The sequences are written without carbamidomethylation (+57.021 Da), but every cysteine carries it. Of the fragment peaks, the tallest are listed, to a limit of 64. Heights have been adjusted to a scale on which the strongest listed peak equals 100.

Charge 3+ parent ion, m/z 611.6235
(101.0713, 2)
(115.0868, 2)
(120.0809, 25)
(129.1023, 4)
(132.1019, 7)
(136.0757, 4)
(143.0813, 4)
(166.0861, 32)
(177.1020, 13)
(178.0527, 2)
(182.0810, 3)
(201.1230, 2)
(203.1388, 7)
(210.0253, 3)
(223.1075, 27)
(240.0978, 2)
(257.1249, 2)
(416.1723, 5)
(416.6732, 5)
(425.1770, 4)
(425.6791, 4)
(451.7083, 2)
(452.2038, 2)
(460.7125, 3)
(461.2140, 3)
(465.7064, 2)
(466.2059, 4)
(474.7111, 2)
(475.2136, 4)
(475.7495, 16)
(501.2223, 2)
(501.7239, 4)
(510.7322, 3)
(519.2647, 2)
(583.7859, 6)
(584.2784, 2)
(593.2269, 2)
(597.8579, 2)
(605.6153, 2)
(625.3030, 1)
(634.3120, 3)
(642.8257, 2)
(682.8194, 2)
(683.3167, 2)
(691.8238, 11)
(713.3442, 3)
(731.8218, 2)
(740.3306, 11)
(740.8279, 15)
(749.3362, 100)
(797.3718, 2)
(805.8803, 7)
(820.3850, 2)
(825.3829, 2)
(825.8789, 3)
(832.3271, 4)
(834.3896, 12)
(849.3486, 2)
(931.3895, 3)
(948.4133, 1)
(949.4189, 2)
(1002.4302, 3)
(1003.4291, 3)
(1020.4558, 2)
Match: QARRVHSDSETDDIGF (99%)
Chemical formula: C75H117N25O29; Calculated monoisotopic mass: 1831.8449 Da; Intensity explained: 67%; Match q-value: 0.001; From protein: Disks large homolog 4 (DLG4, P78352); Location: 472-487; Protein's organism: Homo sapiens
What each peak is: 101.07 [a1] | 120.08 [imm(F)] | 166.09 [y1] | 223.11 [y2] | 475.75 [b8++] | 519.26 [b9++] | 583.79 [b10++] | 605.62 [precursor-H2O+++] | 625.30 [b11-H2O++] | 634.31 [b11++] | 682.82 [b12-H2O++] | 683.32 [b12-NH3++] | 691.82 [b12++] | 740.33 [b13-H2O++] | 740.83 [b13-NH3++] | 749.34 [b13++] | 797.37 [b14-NH3++] | 805.88 [b14++] | 825.38 [b15-H2O++] | 825.88 [b15-NH3++] | 834.39 [b15++]

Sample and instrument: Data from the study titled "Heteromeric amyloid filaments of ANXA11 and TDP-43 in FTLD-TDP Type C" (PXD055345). Species sampled: Homo sapiens. Experimental condition: material: prefrontal cortex, sarkosyl-insoluble filament extract; clinical group: FTLD-TDP type C; extract: sarkosyl-insoluble, chymotrypsin digest; fraction: 1. Digestion protease: chymotrypsin. The instrument was Q Exactive Plus, and the fragmentation method was HCD.